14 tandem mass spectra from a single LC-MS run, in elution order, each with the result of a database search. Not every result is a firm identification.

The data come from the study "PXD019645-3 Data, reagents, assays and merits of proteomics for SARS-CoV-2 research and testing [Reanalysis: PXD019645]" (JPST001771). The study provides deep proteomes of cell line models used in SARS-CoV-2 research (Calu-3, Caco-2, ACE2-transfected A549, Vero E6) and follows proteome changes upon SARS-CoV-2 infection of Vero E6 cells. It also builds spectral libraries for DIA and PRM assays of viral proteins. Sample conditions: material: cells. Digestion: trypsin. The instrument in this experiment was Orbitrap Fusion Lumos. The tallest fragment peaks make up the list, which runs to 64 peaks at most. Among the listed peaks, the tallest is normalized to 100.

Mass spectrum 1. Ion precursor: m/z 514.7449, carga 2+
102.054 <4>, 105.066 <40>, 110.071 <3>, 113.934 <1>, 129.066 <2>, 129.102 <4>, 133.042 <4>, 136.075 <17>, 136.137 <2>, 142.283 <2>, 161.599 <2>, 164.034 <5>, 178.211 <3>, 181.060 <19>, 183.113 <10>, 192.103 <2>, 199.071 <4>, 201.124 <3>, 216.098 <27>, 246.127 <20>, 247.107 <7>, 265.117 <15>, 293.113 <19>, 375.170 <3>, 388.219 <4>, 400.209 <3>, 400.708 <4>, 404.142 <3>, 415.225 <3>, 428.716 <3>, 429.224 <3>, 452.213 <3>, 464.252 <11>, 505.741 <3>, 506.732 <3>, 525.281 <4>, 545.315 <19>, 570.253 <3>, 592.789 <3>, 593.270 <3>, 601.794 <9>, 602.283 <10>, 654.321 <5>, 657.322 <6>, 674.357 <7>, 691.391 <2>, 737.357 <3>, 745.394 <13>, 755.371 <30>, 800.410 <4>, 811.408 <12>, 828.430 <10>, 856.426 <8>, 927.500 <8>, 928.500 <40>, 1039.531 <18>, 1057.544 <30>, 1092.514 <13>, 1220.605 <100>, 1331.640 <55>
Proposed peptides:
* C(cam)LTEHSGPK: 90%
Mass error: -0.4 ppm | Matched intensity: 13% | Neutral mass: 1027.475 Da
Assignments:
y(4): 388.219
y(5): 525.281
y(6): 654.321
y(7): 755.371
b(3): 375.170
y(1)-H2O: 129.102
y(7)-H2O: 737.357
a(1): 133.042
a(2): 246.127
parent-H2O²⁺: 505.741
E immonium: 102.054
H immonium: 110.071

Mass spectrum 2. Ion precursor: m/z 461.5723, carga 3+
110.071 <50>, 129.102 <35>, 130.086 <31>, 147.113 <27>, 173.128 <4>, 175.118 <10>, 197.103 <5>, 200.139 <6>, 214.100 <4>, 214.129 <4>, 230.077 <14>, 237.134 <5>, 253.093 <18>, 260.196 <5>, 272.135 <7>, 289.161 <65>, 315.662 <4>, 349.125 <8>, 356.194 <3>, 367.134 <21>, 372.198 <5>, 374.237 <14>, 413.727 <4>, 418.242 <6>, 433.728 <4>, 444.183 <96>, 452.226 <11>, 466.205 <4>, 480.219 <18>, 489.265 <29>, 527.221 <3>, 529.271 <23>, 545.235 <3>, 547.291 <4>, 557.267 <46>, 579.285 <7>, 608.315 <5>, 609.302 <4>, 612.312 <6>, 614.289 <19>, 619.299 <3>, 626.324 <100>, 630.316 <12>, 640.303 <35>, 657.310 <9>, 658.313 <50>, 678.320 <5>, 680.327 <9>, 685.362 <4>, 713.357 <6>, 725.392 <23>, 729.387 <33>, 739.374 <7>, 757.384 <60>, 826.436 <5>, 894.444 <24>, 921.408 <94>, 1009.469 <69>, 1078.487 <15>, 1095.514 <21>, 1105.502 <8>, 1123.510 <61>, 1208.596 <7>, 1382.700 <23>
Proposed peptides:
* GRDDITVHDNIK: 99%
Mass error: +0.1 ppm | Matched intensity: 75% | Neutral mass: 1381.695 Da
Assignments:
y(1): 147.113
y(2): 260.196
y(3): 374.237
y(4): 489.265
y(5): 626.324
y(6): 725.392
y(7): 826.436
y(7)²⁺: 413.727
b(2): 214.129
b(4): 444.183
b(5): 557.267
b(6): 658.313
b(7): 757.384
b(8): 894.444
b(9): 1009.469
b(10): 1123.510
y(1)-H2O: 129.102
y(1)-NH3: 130.086
y(5)-H2O: 608.315
y(5)-NH3: 609.302
b(2)-NH3: 197.103
b(6)-H2O: 640.303
b(7)-H2O: 739.374
b(10)-H2O: 1105.502
a(5): 529.271
a(6): 630.316
a(7): 729.387
a(10): 1095.514
parent: 1382.700
DN internal: 230.077
VH internal: 237.134
HD internal: 253.093
RD internal: 272.135
HDN internal: 367.134
VHDN internal: 466.205
HDNI internal: 480.219
H immonium: 110.071

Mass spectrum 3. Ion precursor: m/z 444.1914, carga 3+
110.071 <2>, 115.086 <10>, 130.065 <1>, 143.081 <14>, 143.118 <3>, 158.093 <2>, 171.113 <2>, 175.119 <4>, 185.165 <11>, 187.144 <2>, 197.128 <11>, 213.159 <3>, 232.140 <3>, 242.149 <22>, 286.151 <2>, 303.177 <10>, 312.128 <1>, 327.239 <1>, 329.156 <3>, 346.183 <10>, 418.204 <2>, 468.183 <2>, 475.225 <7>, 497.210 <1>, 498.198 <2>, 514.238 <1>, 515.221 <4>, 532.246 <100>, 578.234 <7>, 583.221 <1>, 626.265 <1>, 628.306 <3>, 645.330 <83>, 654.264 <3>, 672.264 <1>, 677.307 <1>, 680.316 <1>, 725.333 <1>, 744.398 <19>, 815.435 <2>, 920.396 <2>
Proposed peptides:
* ASDHGWVC(cam)DQR: 90%
Mass error: +0.3 ppm | Matched intensity: 10% | Neutral mass: 1329.552 Da
Assignments:
y(1): 175.119
y(2): 303.177
y(3): 418.204
y(4): 578.234
y(5): 677.307
y(7): 920.396
b(5): 468.183
b(6): 654.264
y(1)-NH3: 158.093
y(2)-NH3: 286.151
a(6): 626.265
H immonium: 110.071
Apparently also in the isolation window: AAVLGENGR [z=2] - b(2) 143.081, y(2) 232.140, b(3) 242.149, y(3) 346.183, y(4) 475.225, y(5) 532.246, y(6) 645.330, y(7) 744.398, y(8) 815.435

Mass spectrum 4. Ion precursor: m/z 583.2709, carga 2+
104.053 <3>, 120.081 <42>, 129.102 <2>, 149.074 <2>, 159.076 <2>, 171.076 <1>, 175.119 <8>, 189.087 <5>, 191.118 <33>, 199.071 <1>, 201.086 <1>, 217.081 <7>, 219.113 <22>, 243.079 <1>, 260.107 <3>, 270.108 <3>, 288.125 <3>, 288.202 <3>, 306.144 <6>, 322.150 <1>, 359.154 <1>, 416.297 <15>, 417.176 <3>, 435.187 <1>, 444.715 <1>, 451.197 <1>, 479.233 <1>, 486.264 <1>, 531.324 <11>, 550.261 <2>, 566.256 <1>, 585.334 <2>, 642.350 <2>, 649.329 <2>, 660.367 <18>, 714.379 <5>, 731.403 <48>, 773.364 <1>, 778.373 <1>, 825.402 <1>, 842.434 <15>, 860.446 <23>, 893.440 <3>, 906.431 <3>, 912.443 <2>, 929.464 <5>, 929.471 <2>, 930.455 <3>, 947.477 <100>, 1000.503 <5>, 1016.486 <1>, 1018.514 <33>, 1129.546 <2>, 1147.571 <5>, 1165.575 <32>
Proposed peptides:
* MQQEVVEM(ox)R: 90%
Mass error: +0.4 ppm | Matched intensity: 10% | Neutral mass: 1164.527 Da
Assignments:
y(1): 175.119
y(2): 322.150
y(3): 451.197
y(4): 550.261
y(5): 649.329
y(6): 778.373
y(7): 906.431
b(2): 260.107
y(4)-CH4SO: 486.264
y(5)-CH4SO: 585.334
y(6)-CH4SO: 714.379
y(7)-CH4SO: 842.434
y(7)-H2O²⁺: 444.715
y(8)-H2O: 1016.486
b(2)-NH3: 243.079
M immonium: 104.053

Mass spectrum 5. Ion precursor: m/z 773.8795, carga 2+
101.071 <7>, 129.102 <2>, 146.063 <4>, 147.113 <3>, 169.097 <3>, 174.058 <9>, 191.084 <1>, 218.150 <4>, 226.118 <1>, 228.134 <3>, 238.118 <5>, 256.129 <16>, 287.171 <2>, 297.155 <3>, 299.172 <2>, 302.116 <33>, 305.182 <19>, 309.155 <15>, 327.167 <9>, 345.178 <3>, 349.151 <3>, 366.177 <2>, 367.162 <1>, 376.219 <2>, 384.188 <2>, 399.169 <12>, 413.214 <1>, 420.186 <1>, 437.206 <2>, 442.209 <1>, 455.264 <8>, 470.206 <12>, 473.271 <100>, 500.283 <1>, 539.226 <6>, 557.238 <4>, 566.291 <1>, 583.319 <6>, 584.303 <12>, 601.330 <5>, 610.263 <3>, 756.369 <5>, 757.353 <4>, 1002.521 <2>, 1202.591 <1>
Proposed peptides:
* GWTAESSEAKPEVR: 85%
Mass error: +1.4 ppm | Matched intensity: 2% | Neutral mass: 1545.744 Da
Assignments:
y(4): 500.283
y(9): 1002.521
y(10)²⁺: 566.291
y(11): 1202.591

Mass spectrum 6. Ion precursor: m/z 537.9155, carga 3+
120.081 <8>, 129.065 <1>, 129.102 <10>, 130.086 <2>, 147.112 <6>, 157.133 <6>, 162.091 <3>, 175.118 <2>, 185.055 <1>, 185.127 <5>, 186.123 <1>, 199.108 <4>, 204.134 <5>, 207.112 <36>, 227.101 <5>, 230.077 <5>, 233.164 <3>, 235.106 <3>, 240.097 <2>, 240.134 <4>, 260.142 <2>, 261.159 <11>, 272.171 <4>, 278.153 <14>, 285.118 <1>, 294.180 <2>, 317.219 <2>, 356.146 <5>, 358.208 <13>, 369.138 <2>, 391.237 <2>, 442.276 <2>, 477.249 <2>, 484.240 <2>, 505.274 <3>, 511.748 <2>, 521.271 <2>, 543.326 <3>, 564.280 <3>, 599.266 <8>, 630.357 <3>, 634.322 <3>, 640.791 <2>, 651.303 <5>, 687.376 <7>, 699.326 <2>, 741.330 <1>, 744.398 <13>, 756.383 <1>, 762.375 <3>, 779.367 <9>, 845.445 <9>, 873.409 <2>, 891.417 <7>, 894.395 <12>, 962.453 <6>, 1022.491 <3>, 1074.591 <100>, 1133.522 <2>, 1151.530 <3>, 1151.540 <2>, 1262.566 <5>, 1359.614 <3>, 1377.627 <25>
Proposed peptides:
* SFPEEKDGASSC(cam)LGK: 99%
Mass error: +0.0 ppm | Matched intensity: 37% | Neutral mass: 1610.725 Da
Assignments:
y(1): 147.112
y(2): 204.134
y(3): 317.219
y(4): 477.249
y(5): 564.280
y(8): 779.367
y(9): 894.395
y(10): 1022.491
y(10)²⁺: 511.748
y(11): 1151.540
y(12)²⁺: 640.791
y(13): 1377.627
b(2): 235.106
y(1)-H2O: 129.102
y(1)-NH3: 130.086
y(2)-H2O: 186.123
y(11)-H2O: 1133.522
y(12)-H2O: 1262.566
y(13)-H2O: 1359.614
a(2): 207.112
PEE internal: 356.146
PEEK internal: 484.240
PEEKD internal: 599.266
F immonium: 120.081

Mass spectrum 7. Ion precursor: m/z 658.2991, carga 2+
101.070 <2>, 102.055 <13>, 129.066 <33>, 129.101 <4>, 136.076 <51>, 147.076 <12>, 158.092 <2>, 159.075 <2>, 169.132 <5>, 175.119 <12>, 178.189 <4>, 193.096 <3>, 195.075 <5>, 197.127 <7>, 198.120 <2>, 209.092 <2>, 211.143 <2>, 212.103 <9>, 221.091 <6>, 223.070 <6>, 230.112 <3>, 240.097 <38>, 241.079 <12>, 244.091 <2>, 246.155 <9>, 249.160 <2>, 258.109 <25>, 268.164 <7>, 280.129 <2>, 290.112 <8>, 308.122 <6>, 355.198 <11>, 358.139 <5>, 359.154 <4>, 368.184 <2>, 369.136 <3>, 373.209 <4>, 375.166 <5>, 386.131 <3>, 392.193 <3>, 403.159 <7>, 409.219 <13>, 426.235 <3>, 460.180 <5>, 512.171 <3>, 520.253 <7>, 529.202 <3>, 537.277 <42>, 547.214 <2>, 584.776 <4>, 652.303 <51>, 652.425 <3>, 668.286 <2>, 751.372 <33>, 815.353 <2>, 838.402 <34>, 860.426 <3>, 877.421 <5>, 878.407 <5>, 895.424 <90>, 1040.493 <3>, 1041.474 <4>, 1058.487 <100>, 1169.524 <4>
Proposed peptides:
* EQYGSVDQYAR: 99%
Mass error: -0.3 ppm | Matched intensity: 78% | Neutral mass: 1314.584 Da
Assignments:
y(1): 175.119
y(2): 246.155
y(3): 409.219
y(4): 537.277
y(5): 652.303
y(6): 751.372
y(7): 838.402
y(8): 895.424
y(9): 1058.487
b(2): 258.109
y(1)-NH3: 158.092
y(3)-NH3: 392.193
y(4)-NH3: 520.253
y(8)-H2O: 877.421
y(10)-NH3: 1169.524
y(10)-H2O²⁺: 584.776
b(2)-H2O: 240.097
b(2)-NH3: 241.079
b(3)-H2O: 403.159
b(4)-H2O: 460.180
b(5)-H2O: 547.214
a(1): 102.055
a(2): 230.112
YG-CO internal: 193.096
YG internal: 221.091
DQ internal: 244.091
YGS-H2O internal: 290.112
YGS internal: 308.122
GSVD internal: 359.154
Q immonium: 101.070
Y immonium: 136.076

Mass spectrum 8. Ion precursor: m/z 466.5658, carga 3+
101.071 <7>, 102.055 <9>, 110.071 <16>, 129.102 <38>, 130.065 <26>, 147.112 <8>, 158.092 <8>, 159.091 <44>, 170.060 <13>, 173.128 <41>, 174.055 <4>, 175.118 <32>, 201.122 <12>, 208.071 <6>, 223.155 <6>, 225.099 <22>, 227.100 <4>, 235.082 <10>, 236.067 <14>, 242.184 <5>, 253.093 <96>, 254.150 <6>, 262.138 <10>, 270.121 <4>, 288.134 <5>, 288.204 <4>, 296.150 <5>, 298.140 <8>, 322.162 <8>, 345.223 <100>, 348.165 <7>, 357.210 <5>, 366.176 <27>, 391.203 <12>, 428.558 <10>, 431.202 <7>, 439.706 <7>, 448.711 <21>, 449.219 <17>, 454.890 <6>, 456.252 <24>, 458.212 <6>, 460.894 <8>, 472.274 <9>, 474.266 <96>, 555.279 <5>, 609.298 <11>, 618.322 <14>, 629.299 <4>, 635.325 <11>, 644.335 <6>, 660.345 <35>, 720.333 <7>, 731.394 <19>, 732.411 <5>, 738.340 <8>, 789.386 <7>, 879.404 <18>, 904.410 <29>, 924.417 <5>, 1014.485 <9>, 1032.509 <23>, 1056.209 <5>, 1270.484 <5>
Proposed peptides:
* DHIKDEWEGLR: 99%
Mass error: +1.5 ppm | Matched intensity: 61% | Neutral mass: 1396.676 Da
Assignments:
y(1): 175.118
y(2): 288.204
y(3): 345.223
y(4): 474.266
y(5): 660.345
y(6): 789.386
y(7): 904.410
y(8): 1032.509
b(2): 253.093
b(3): 366.176
b(5): 609.298
b(6): 738.340
b(7): 924.417
y(1)-NH3: 158.092
y(4)-H2O: 456.252
y(5)-NH3²⁺: 322.162
b(2)-H2O: 235.082
b(3)-H2O: 348.165
b(5)-H2O²⁺: 296.150
b(6)-H2O: 720.333
a(2): 225.099
IK internal: 242.184
IKD internal: 357.210
E immonium: 102.055
H immonium: 110.071
W immonium: 159.091

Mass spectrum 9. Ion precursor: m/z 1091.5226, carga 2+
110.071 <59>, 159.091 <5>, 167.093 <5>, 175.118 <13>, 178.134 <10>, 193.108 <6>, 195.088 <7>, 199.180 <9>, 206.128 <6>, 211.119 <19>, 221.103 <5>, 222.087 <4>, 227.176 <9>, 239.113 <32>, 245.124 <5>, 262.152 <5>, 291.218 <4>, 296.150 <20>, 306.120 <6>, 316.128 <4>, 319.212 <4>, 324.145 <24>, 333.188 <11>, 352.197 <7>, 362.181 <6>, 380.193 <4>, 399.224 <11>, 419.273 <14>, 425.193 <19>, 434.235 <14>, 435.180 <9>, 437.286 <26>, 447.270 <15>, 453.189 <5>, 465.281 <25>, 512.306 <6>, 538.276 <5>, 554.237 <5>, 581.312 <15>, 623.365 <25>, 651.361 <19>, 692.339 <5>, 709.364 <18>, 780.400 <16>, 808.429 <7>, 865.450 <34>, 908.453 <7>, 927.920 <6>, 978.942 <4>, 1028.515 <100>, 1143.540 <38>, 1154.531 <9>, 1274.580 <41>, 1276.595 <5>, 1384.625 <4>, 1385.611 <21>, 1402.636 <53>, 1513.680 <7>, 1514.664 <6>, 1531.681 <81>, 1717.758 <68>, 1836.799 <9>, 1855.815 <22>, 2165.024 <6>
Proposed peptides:
* LLTHWEQMDYGVQFTASR: 99%
Mass error: -0.3 ppm | Matched intensity: 86% | Neutral mass: 2181.031 Da
Assignments:
y(1): 175.118
y(2): 262.152
y(3): 333.188
y(4): 434.235
y(6): 709.364
y(7): 808.429
y(8): 865.450
y(9): 1028.515
y(10): 1143.540
y(11): 1274.580
y(12): 1402.636
y(13): 1531.681
y(14): 1717.758
y(15)²⁺: 927.920
b(2): 227.176
b(4): 465.281
b(5): 651.361
b(6): 780.400
b(7): 908.453
b(9): 1154.531
y(2)-NH3: 245.124
y(6)-NH3: 692.339
y(12)-H2O: 1384.625
y(12)-NH3: 1385.611
y(13)-H2O: 1513.680
y(13)-NH3: 1514.664
y(15)-H2O: 1836.799
b(4)-H2O: 447.270
a(2): 199.180
a(4): 437.286
a(5): 623.365
TH-CO internal: 211.119
TH-H2O internal: 221.103
TH internal: 239.113
HW-CO internal: 296.150
WE internal: 316.128
HW internal: 324.145
LTH internal: 352.197
THW internal: 425.193
HWE-H2O internal: 435.180
HWE internal: 453.189
LTHW internal: 538.276
THWE internal: 554.237
H immonium: 110.071
W immonium: 159.091

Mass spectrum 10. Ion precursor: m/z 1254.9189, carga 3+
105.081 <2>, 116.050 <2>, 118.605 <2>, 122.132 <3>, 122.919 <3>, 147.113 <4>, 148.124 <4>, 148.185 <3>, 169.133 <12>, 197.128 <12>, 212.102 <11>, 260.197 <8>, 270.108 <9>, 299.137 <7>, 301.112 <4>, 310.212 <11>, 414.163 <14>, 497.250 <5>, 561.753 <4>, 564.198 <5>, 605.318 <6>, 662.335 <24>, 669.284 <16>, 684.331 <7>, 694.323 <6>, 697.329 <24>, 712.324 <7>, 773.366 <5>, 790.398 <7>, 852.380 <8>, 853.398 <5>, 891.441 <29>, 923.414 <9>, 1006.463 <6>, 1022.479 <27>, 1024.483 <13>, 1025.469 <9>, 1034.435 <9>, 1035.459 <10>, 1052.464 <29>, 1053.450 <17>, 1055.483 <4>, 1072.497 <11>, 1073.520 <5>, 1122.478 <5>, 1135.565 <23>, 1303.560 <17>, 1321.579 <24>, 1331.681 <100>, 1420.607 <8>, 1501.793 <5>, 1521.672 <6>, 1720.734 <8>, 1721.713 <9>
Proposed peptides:
* EAPAGRDPEEPGDVGAGDPNSDQGLPVLMTQGTEDLK: 90%
Mass error: +0.6 ppm | Matched intensity: 73% | Neutral mass: 3761.735 Da
Assignments:
y(1): 147.113
y(2): 260.197
y(5): 605.318
y(6): 662.335
y(7): 790.398
y(8): 891.441
y(9): 1022.479
y(10): 1135.565
y(12): 1331.681
y(14): 1501.793
b(7): 697.329
b(9): 923.414
b(10): 1052.464
b(13): 1321.579
b(14): 1420.607
b(18): 1720.734
y(7)-NH3: 773.366
b(10)-H2O: 1034.435
b(13)-H2O: 1303.560
b(23)-H2O²⁺: 1122.478
PV-CO internal: 169.133
PV internal: 197.128
PN internal: 212.102
PGD internal: 270.108
PNS internal: 299.137
DQG internal: 301.112
LPV internal: 310.212
DPNS internal: 414.163
PAGRD internal: 497.250

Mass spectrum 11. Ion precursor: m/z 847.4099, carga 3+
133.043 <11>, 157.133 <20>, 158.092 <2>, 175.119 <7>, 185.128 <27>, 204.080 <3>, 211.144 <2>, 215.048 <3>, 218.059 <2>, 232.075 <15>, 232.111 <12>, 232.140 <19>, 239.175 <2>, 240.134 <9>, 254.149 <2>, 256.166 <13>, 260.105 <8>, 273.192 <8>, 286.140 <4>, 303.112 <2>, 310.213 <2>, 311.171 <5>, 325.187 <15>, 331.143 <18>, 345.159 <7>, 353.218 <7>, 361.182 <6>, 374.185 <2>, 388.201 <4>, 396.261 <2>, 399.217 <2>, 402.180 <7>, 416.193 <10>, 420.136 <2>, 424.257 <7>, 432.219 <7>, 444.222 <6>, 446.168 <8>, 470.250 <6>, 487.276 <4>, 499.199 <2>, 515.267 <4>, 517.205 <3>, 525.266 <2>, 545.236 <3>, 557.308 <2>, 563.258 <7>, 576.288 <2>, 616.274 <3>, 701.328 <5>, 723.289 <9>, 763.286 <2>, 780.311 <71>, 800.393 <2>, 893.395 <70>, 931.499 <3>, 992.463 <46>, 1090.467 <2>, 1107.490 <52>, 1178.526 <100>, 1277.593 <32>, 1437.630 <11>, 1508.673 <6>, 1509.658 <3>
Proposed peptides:
* HNVPQPWAC(cam)DYQLFQVLPGDR: 65%
* RPGLGEAGGC(cam)GPEAEGLEESRQKR: 5%
Neutral mass: 2539.208 Da
Assignments, assuming the first:
y(1): 175.119
y(4): 444.222
y(5): 557.308
y(8): 931.499
b(5): 576.288
b(16)²⁺: 992.463
y(1)-NH3: 158.092
C(cam) immonium: 133.043
Apparently also in the isolation window: ALAC(cam)VADVLGC(cam)MAEGR [z=2] - b(2) 185.128, y(2) 232.140, b(3) 256.166, y(3) 361.182, b(4) 416.193, y(4) 432.219, b(5) 515.267, y(5) 563.258, b(7) 701.328, y(6) 723.289, y(7) 780.311, b(8) 800.393, y(8) 893.395, y(10) 1107.490, y(11) 1178.526, y(12) 1277.593, y(13) 1437.630, y(14) 1508.673

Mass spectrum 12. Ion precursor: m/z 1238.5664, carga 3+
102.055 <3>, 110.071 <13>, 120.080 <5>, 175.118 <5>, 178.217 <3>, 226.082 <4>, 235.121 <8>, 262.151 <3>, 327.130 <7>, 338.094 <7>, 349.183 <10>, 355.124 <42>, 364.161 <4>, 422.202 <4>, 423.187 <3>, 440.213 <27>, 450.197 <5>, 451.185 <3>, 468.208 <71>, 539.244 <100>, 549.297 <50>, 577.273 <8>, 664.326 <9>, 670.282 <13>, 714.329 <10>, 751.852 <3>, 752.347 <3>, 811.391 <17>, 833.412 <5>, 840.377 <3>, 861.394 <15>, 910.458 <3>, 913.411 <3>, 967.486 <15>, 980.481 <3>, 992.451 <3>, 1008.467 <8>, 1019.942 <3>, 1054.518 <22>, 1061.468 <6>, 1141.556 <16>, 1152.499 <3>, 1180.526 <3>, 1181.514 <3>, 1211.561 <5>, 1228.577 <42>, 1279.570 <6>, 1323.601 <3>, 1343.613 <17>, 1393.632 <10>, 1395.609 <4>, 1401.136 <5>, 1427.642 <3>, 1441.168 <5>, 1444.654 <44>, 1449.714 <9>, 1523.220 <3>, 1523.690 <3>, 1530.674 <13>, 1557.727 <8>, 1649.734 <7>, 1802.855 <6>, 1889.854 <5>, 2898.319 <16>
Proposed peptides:
* (pyro)-QNEIAMFPHEVNHFFSGSTITDSSSGVFDSISSR: 99%
Mass error: +0.9 ppm | Matched intensity: 85% | Neutral mass: 3712.677 Da
Assignments:
y(1): 175.118
y(2): 262.151
y(3): 349.183
y(5): 549.297
y(6): 664.326
y(7): 811.391
y(8): 910.458
y(9): 967.486
y(10): 1054.518
y(11): 1141.556
y(12): 1228.577
y(13): 1343.613
y(14): 1444.654
y(15): 1557.727
y(18): 1802.855
y(19): 1889.854
b(2): 226.082
b(3): 355.124
b(4): 468.208
b(5): 539.244
b(6): 670.282
b(10): 1180.526
b(11): 1279.570
b(12): 1393.632
b(13): 1530.674
y(12)-NH3: 1211.561
y(14)-NH3: 1427.642
y(14)-NH3²⁺: 714.329
y(25)-NH3²⁺: 1323.601
b(3)-NH3: 338.094
b(4)-H2O: 450.197
b(4)-NH3: 451.185
b(18)-NH3²⁺: 1019.942
a(3): 327.130
a(4): 440.213
PH internal: 235.121
PHE internal: 364.161
PHEVN internal: 577.273
E immonium: 102.055
H immonium: 110.071
F immonium: 120.080

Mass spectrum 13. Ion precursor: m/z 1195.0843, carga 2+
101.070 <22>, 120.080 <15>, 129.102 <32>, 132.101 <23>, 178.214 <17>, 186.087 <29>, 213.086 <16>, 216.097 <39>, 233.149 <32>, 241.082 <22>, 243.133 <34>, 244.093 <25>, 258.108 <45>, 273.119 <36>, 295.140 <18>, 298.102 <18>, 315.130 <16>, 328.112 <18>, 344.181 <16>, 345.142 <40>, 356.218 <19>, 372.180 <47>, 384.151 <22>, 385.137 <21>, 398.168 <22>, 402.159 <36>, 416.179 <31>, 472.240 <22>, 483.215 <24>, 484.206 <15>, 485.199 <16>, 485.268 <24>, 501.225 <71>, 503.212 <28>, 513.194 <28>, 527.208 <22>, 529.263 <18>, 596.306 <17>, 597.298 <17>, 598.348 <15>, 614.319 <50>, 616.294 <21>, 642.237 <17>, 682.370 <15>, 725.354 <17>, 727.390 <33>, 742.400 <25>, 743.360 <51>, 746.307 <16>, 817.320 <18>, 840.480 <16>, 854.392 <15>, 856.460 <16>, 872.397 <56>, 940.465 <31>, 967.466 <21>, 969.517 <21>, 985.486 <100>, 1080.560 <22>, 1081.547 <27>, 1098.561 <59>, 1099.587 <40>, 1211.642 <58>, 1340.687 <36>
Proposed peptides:
* NEKELEELLLEASQESGQETL: 98%
Mass error: -0.1 ppm | Matched intensity: 65% | Neutral mass: 2388.154 Da
Assignments:
y(1): 132.101
y(2): 233.149
b(2): 244.093
b(4): 501.225
b(5): 614.319
b(6): 743.360
b(7): 872.397
b(8): 985.486
b(9): 1098.561
b(10): 1211.642
b(11): 1340.687
y(3)-H2O: 344.181
y(4)-H2O: 472.240
y(5)-H2O: 529.263
y(6)-H2O: 616.294
y(7)-NH3: 746.307
b(4)-H2O: 483.215
b(4)-NH3: 484.206
b(5)-H2O: 596.306
b(5)-NH3: 597.298
b(6)-H2O: 725.354
b(7)-H2O: 854.392
b(8)-H2O: 967.466
b(9)-H2O: 1080.560
b(9)-NH3: 1081.547
a(2): 216.097
GQ internal: 186.087
EL internal: 243.133
QE internal: 258.108
SGQ internal: 273.119
GQE internal: 315.130
SQE internal: 345.142
ELL internal: 356.218
QESG internal: 402.159
EASQ internal: 416.179
Q immonium: 101.070

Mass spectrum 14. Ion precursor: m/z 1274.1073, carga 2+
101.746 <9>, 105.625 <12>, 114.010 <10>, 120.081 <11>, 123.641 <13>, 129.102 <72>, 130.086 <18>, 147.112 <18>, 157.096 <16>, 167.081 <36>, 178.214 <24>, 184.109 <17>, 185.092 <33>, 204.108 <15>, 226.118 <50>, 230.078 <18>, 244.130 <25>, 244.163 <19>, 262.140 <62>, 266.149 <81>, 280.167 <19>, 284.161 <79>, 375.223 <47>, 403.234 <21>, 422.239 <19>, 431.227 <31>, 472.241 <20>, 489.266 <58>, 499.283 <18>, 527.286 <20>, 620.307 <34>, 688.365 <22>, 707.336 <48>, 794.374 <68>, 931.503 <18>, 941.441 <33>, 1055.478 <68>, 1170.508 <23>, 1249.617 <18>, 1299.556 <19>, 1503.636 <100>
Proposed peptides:
* DKPSVFSGLLGFEDNFSSMNLDK: 99%
Mass error: +0.1 ppm | Matched intensity: 84% | Neutral mass: 2546.200 Da
Assignments:
y(1): 147.112
y(2): 262.140
y(3): 375.223
y(4): 489.266
y(5): 620.307
y(6): 707.336
y(7): 794.374
y(8): 941.441
y(9): 1055.478
y(10): 1170.508
y(11): 1299.556
y(13): 1503.636
b(2): 244.130
b(5): 527.286
b(9): 931.503
y(1)-H2O: 129.102
y(1)-NH3: 130.086
y(4)-NH3: 472.241
b(2)-H2O: 226.118
a(5): 499.283
PS-CO internal: 157.096
PS-H2O internal: 167.081
PS internal: 185.092
DN internal: 230.078
PSV-H2O internal: 266.149
PSV internal: 284.161
PSVF internal: 431.227
F immonium: 120.081